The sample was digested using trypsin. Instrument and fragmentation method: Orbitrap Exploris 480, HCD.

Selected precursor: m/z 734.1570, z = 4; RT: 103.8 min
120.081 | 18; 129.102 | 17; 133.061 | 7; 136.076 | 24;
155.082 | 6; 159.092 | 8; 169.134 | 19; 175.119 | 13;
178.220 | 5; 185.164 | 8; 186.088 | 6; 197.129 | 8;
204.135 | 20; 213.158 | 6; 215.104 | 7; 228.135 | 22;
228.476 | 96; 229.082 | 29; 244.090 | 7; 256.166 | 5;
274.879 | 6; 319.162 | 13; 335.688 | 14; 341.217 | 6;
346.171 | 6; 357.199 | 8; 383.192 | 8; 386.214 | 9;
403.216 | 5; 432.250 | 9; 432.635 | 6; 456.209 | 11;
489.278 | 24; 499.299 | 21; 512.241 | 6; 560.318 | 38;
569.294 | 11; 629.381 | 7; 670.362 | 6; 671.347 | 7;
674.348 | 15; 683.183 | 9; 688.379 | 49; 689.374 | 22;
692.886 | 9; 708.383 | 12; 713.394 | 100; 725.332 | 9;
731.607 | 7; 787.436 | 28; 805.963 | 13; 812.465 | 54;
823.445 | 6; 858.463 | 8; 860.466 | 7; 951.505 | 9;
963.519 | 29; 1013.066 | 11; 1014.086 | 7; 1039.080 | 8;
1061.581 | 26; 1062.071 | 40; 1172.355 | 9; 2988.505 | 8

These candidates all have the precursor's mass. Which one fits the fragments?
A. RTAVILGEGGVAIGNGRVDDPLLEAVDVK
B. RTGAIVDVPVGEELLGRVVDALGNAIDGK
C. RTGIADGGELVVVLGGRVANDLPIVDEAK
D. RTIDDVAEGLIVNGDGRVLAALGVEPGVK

B (RTGAIVDVPVGEELLGRVVDALGNAIDGK).

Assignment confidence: secure, 99%
Peak labels: 713.394: b7+, 812.465: b8+, 963.519: y19++, 787.436: y8+, 1061.581: y21++, 499.299: b5+, 204.135: y2+, 129.102: y1-H2O+, 674.348: y7+, 319.162: y3+, 805.963: y16++, 1013.066: y20++, 386.214: b4+, 432.250: y4+, 692.886: y14++, 383.192: internal-PVGE, 858.463: y9+, 357.199: b7++, 341.217: internal-GAIV